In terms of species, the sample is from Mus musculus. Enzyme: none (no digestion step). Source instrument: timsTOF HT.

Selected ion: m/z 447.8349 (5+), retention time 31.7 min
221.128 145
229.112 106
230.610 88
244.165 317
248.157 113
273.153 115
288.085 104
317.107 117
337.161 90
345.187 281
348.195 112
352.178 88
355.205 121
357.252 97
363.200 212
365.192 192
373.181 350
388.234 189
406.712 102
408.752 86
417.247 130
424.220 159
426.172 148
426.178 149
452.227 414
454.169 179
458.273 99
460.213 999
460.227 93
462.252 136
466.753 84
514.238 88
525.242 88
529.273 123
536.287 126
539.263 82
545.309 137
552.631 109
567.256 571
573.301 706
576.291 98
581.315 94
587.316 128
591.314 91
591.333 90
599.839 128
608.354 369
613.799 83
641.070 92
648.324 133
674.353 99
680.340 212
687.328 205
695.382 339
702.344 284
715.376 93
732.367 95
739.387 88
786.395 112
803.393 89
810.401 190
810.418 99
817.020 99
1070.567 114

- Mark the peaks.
  y2 (244.165) | y3 (357.252) | y6 (608.354) | y7 (695.382) | y7++ (348.195) | y8 (810.418) | y9++ (462.252) | y10 (1070.567) | y11++ (599.839) | b3 (345.187) | b4 (460.213) | b4++ (230.610) | b5 (573.301) | b6 (702.344) | b7 (803.393) | y6-NH3 (591.333) | y11-NH3++ (591.314) | b11-NH3++ (648.324) | a5 (545.309) | a6 (674.353) | internal GGHL (365.192) | internal TRD (373.181)

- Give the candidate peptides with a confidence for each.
  STRDLETFSKFLDSGGHLPK, 0.99

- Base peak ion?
  The signal at m/z 460.213 is annotated b4: the first 4 residues (STRD), charge 1+.

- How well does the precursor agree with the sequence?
  A theoretical m/z of 447.8339 puts the error at +2.2 ppm.

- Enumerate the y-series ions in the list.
  y2, y3, y6, y7, y8, y9, y10 and y11.

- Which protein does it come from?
  Protein disulfide-isomerase A2 (Pdia2, D3Z6P0), residues 483 to 502.